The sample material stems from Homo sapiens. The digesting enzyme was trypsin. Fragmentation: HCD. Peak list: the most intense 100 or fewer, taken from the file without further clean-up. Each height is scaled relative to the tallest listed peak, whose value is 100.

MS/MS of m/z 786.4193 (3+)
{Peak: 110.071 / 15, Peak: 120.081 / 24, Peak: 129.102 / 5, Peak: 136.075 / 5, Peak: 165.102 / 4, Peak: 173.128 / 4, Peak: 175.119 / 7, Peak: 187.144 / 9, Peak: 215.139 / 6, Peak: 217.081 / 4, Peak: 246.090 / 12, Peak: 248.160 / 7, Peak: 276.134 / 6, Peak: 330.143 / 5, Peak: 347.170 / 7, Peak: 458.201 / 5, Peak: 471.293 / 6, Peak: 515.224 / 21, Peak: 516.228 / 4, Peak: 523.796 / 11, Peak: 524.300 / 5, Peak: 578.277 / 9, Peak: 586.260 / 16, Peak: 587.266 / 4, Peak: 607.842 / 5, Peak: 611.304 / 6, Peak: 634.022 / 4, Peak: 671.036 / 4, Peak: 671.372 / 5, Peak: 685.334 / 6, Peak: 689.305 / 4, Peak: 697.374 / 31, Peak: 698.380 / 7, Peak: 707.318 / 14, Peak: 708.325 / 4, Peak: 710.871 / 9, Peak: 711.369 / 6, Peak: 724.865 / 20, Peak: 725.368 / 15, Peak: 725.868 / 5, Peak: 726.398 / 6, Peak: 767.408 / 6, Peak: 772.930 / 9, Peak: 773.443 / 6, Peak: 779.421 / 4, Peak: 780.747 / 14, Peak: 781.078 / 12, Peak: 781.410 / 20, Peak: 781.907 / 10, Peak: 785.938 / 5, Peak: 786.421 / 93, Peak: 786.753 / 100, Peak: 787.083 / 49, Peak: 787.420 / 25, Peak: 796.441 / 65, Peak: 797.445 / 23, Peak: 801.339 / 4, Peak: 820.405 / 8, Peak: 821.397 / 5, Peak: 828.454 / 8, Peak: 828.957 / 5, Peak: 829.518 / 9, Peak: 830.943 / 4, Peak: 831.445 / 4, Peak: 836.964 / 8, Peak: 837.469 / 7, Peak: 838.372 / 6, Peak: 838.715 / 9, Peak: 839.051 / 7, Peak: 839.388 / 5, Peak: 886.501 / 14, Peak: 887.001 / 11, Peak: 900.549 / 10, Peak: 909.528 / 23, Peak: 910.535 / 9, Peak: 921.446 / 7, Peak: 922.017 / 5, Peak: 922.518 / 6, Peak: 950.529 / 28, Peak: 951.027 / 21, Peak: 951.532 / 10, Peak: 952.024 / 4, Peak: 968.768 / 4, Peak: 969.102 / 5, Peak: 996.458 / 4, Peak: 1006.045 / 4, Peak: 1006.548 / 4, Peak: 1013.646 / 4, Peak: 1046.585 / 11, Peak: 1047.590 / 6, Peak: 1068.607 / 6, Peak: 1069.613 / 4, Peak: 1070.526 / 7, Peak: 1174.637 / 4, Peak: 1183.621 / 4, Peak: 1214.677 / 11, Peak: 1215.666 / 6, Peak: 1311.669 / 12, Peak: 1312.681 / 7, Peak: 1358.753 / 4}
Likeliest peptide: (pyro)-QAFQGAVQKELQHIVGSQHIR
Confidence in the match: 99%
Calculated mass: 2356.2400 Da
Cleavages seen: 13 of 20
Observed mass: 2356.236 Da
Order taken from the database: Q1-F3, K9-E10, G16-I20
Fragment matches:
y1: 175.12
y6: 697.37
y7: 796.44
y8: 909.53
y9: 1046.59
y9^2: 523.80
y10: 1174.64
y13^2: 772.93
y14^2: 836.96
y15^2: 886.50
y16^2: 922.02
y17^2: 950.53
b3: 330.14
b4: 458.20
b5: 515.22
b6: 586.26
b7: 685.33
b10: 1070.53
b11: 1183.62
b12: 1311.67
b13^2: 724.87
b14^2: 781.41
b15^2: 830.94
y7-NH3: 779.42
y14-NH3^2: 828.45
y18-NH3^2: 1006.05
p-NH3^3: 780.75
p^3: 786.42
int. FQ: 276.13
int. AFQ: 347.17
H immonium: 110.07
F immonium: 120.08
b5 13C: 516.23
y9^2 13C: 524.30
b6 13C: 587.27
y6 13C: 698.38
b13^2 13C: 725.37
b13^2 13C2: 725.87
p-NH3^3 13C: 781.08
b14^2 13C: 781.91
p^3 13C: 786.75
p^3 13C2: 787.08
p^3 13C3: 787.42
y7 13C: 797.45
y14-NH3^2 13C: 828.96
b15^2 13C: 831.45
y14^2 13C: 837.47
y15^2 13C: 887.00
y8 13C: 910.54
y16^2 13C: 922.52
y17^2 13C: 951.03
y17^2 13C2: 951.53
y18-NH3^2 13C: 1006.55
y9 13C: 1047.59
b12 13C: 1312.68